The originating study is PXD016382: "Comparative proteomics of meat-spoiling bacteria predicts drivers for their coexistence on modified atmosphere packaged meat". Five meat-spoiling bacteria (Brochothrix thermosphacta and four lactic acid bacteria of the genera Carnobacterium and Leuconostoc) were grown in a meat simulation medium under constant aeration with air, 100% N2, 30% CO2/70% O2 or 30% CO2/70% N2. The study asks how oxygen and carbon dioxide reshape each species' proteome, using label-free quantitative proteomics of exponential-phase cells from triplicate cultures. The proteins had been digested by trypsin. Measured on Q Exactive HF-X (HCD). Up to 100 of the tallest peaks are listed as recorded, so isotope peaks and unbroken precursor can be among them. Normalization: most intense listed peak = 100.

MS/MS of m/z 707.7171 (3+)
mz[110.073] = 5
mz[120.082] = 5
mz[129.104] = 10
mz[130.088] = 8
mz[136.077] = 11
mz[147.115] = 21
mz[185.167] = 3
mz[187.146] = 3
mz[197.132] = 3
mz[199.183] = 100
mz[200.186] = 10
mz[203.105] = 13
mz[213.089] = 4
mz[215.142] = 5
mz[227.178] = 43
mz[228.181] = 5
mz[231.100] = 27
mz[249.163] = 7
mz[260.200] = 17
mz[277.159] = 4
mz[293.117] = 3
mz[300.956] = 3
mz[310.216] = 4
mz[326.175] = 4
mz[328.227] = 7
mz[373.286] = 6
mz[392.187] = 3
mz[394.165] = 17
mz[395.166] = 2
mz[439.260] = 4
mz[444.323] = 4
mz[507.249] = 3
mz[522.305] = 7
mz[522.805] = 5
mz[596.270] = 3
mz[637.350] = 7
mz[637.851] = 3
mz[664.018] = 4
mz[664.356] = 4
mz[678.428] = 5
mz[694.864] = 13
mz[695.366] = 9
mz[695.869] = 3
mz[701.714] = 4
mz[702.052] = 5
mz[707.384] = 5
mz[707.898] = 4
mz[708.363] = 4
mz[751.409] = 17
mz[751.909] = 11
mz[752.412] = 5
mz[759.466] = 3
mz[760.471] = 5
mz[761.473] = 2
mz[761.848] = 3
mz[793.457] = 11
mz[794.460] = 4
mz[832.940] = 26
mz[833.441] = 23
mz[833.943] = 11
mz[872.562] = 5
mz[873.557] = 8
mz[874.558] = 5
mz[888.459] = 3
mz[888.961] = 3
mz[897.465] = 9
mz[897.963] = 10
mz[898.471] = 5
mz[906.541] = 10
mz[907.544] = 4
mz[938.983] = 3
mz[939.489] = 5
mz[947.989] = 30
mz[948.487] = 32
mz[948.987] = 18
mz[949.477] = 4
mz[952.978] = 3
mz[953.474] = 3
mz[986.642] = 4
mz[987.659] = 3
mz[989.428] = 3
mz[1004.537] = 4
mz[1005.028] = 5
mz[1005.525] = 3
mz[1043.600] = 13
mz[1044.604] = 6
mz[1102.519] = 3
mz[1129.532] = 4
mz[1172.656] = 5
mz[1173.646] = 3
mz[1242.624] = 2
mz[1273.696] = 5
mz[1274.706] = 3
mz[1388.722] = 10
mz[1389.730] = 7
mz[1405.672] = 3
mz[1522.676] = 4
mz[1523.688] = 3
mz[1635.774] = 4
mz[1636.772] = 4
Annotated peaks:
  147.12 y1
  260.20 y2
  373.29 y3
  187.15 y3++
  444.32 y4
  678.43 y6
  793.46 y7
  906.54 y8
  1043.60 y9
  522.31 y9++
  1172.66 y10
  1273.70 y11
  637.35 y11++
  1388.72 y12
  694.86 y12++
  751.41 y13++
  832.94 y14++
  897.47 y15++
  947.99 y16++
  1004.54 y17++
  227.18 b2
  328.23 b3
  129.10 y1-H2O
  130.09 y1-NH3
  888.46 y15-H2O++
  938.98 y16-H2O++
  310.22 b3-H2O
  439.26 b4-H2O
  199.18 a2
  701.71 p-H2O+++
  197.13 int. LT-H2O
  203.11 int. TE-CO
  213.09 int. TE-H2O
  215.14 int. LT
  231.10 int. TE
  249.16 int. YI-CO
  277.16 int. YI
  293.12 int. EY
  392.19 int. YID
  394.17 int. TEY
  507.25 int. LTEY
  110.07 imm(H)
  120.08 imm(F)
  136.08 imm(Y)
  200.19 a2 13C
  228.18 b2 13C
  395.17 int. TEY 13C
  522.81 y9++ 13C
  637.85 y11++ 13C
  695.37 y12++ 13C
  695.87 y12++ 13C2
  702.05 p-H2O+++ 13C
  751.91 y13++ 13C
  752.41 y13++ 13C2
  794.46 y7 13C
  833.44 y14++ 13C
  833.94 y14++ 13C2
  888.96 y15-H2O++ 13C
  897.96 y15++ 13C
  898.47 y15++ 13C2
  907.54 y8 13C
  939.49 y16-H2O++ 13C
  948.49 y16++ 13C
  948.99 y16++ 13C2
  1044.60 y9 13C
  1274.71 y11 13C
  1389.73 y12 13C
Likeliest peptide: LLTEYIDTEHIDSFALIK
Assignment confidence: 0.99
Formula: C98H153N21O31
Theoretical neutral mass: 2120.1041 Da
Mass error: +11.9 ppm
Intensity explained: 85%
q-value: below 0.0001
Precursor neutral mass: 2120.129 Da